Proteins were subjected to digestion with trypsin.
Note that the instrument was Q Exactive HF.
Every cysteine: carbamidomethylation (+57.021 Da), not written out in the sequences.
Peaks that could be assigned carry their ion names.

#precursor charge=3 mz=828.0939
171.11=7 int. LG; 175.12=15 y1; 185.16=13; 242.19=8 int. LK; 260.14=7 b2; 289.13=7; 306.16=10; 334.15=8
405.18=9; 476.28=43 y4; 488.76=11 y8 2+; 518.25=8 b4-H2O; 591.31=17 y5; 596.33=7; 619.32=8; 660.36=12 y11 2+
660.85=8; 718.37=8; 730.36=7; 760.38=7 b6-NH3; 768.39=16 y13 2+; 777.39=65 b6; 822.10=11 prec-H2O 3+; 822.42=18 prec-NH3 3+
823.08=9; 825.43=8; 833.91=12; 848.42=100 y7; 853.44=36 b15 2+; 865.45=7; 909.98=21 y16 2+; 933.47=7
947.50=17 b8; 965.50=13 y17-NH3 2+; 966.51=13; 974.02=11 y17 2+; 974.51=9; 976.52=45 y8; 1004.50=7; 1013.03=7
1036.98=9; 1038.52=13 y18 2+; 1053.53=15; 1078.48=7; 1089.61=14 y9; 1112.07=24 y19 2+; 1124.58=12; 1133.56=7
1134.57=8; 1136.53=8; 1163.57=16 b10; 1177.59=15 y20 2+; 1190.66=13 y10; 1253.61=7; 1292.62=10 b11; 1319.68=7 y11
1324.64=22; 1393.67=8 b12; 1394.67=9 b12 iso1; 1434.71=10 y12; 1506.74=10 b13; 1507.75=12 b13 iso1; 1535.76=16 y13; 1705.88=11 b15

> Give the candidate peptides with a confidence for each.
KMFEQLGITDETLKAWDSITR
Match confidence: very high, 99%
Lower-ranked matches: none

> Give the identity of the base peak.
For m/z 848.42, the assignment is y7: the last 7 residues (AWDSITR), charge 1+.

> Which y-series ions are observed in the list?
y1, y4, y5, y7, y8, y9, y10, y11, y12, y13, y16, y17, y18, y19 and y20.

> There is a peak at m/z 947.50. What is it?
Ion: b8. m/z: 947.50. Corresponds to the first 8 residues (KMFEQLGI), charge 1+.